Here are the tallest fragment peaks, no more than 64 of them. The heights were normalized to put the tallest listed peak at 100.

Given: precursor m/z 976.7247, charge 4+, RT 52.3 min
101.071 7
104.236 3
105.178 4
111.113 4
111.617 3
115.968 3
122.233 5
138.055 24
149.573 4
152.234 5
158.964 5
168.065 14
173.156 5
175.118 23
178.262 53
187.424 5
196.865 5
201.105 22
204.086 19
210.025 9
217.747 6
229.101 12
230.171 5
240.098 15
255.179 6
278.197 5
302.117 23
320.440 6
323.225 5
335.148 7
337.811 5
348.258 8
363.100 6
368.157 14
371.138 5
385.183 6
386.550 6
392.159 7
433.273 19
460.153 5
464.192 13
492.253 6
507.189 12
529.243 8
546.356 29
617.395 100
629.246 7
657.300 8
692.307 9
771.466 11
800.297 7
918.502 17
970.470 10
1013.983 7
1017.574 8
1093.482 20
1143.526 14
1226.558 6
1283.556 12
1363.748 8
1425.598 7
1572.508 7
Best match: [TMTpro]-QLAPGM[Oxidation]VQQMQSVC[Carbamidomethyl]SDC[Carbamidomethyl]NGEGEVINEK[TMTpro]DR
Probability: 0.90
Chemical formula: C146[13C]14H265N43[15N]4O57S4
Precursor error: +4.6 ppm
Intensity explained: 39%
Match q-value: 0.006
Precursor neutral mass: 3902.870 Da
Interpreted peaks:
101.071 7 imm Q
104.236 3 none
105.178 4 none
111.113 4 none
111.617 3 none
115.968 3 none
122.233 5 none
138.055 24 none
149.573 4 none
152.234 5 none
158.964 5 none
168.065 14 none
173.156 5 none
175.118 23 y1
178.262 53 none
187.424 5 none
196.865 5 none
201.105 22 none
204.086 19 none
210.025 9 none
217.747 6 none
229.101 12 none
230.171 5 none
240.098 15 none
255.179 6 none
278.197 5 none
302.117 23 internal PGM[Oxidation]
320.440 6 none
323.225 5 none
335.148 7 none
337.811 5 none
348.258 8 none
363.100 6 none
368.157 14 none
371.138 5 none
385.183 6 none
386.550 6 none
392.159 7 none
433.273 19 b1
460.153 5 none
464.192 13 none
492.253 6 none
507.189 12 none
529.243 8 internal PGM[Oxidation]VQ
546.356 29 b2
617.395 100 b3
629.246 7 none
657.300 8 internal PGM[Oxidation]VQQ
692.307 9 none
771.466 11 b5
800.297 7 none
918.502 17 b6
970.470 10 none
1013.983 7 none
1017.574 8 b7
1093.482 20 y16(2+)
1143.526 14 none
1226.558 6 none
1283.556 12 none
1363.748 8 y9
1425.598 7 none
1572.508 7 none

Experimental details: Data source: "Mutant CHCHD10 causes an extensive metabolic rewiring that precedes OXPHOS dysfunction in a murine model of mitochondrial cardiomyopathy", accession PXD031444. The material is from Mus musculus. Conditions of this sample: material: heart. Peptides were produced with trypsin as the protease. The peptide ions were fragmented by HCD; the mass spectrometer was Orbitrap Fusion Lumos.